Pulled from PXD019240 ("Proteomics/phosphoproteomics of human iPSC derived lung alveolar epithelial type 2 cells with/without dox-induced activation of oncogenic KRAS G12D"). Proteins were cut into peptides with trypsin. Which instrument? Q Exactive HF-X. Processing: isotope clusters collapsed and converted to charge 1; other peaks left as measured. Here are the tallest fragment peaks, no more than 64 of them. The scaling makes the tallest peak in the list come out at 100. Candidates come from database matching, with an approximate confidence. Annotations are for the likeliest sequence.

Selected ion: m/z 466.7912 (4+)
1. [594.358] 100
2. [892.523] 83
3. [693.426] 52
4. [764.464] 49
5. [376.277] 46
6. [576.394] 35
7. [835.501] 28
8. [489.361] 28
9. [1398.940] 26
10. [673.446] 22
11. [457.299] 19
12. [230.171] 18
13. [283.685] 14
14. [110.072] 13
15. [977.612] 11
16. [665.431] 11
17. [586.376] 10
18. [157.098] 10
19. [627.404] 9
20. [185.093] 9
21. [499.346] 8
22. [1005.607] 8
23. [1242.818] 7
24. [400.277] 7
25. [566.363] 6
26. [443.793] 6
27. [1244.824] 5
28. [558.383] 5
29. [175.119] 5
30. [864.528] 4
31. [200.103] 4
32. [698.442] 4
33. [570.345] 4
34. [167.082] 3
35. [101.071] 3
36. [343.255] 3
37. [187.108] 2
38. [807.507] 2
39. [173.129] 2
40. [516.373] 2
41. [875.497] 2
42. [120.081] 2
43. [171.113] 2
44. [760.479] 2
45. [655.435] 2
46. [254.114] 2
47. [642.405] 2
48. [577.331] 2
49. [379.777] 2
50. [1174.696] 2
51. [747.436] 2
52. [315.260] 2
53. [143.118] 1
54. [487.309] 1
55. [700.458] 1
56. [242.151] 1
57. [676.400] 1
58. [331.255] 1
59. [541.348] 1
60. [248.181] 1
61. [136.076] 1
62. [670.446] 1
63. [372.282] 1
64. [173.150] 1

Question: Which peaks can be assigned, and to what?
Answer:
376.277: y1
489.361: y2
576.394: y3
673.446: y4
760.479: y5
343.255: b1
457.299: b2
594.358: b3
693.426: b4
764.464: b5
835.501: b6
892.523: b7
1005.607: b8
558.383: y3-H2O
655.435: y4-H2O
577.331: b3-NH3
676.400: b4-NH3
747.436: b5-NH3
875.497: b7-NH3
315.260: a1
566.363: a3
665.431: a4
807.507: a6
864.528: a7
977.612: a8
143.118: int(VA-CO)
157.098: int(SP-CO)
167.082: int(SP-H2O)
171.113: int(VA)
185.093: int(SP)
187.108: int(VS)
200.103: int(AAG)
242.151: int(VAA)
110.072: Imm-H
230.171: cleaved tag

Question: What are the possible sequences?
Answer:
1) [TMT6plex]-LNHVAAGLVSPSLK[TMT6plex] [secure, 99%]

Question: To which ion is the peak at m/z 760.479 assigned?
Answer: The annotation at m/z 760.479 is y5, which stands for the last 5 residues (SPSLK), charge 1+.

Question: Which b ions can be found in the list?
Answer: b1, b2, b3, b4, b5, b6, b7 and b8.